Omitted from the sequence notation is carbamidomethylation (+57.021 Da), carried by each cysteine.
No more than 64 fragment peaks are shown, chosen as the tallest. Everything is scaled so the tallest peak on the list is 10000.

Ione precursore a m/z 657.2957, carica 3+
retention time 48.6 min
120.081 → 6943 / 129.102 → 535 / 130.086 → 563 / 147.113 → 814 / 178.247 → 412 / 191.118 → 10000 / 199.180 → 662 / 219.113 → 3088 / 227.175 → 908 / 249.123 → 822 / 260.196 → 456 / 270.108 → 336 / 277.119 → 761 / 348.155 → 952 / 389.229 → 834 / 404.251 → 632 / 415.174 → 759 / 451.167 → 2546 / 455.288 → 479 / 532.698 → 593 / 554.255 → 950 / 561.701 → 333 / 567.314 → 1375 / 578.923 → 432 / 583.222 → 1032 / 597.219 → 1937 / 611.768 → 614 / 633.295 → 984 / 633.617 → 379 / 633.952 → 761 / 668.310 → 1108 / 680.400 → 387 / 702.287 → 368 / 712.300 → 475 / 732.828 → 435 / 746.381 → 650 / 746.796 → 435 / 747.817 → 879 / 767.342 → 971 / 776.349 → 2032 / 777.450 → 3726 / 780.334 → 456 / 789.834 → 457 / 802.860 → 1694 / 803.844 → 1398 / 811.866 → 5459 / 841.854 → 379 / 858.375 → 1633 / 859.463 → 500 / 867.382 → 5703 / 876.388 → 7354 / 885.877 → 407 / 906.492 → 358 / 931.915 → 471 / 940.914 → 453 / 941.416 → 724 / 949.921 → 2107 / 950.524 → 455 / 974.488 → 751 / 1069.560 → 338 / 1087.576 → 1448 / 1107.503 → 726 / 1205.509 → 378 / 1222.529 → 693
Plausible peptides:
1. AFEASELDYEPLYGSLK plus a calcium ion in place of two protons (+37.947 Da), site not determined, probability 0.90
Fragment annotation:
Imm-F: 120.081
y1-H2O+: 129.102
y1-NH3+: 130.086
y1+: 147.113
a2+: 191.118
b2+: 219.113
internal-FE-CO: 249.123
y2+: 260.196
internal-FE: 277.119
b3+: 348.155
y7++: 389.229
y4+: 404.251
y5+: 567.314
y10++: 611.768
y16+++: 633.617
y16+++ isotope: 633.952
y11++: 668.310
y6+: 680.400
y12++: 732.828
y13-H2O++: 767.342
y13++: 776.349
y7+: 777.450
y14-H2O++: 802.860
y14++: 811.866
y15-H2O++: 867.382
y15++: 876.388
y8+: 906.492
y16-H2O++: 940.914
y16-NH3++: 941.416
y16++: 949.921
y9+: 1069.560
y10-NH3+: 1205.509
y10+: 1222.529

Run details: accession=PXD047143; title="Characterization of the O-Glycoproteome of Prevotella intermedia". Sample organism: Prevotella intermedia ATCC 25611 = DSM 20706. Sample conditions: strain: ATCC 25611. The digest was prepared with trypsin. Instrument | Orbitrap Fusion Lumos.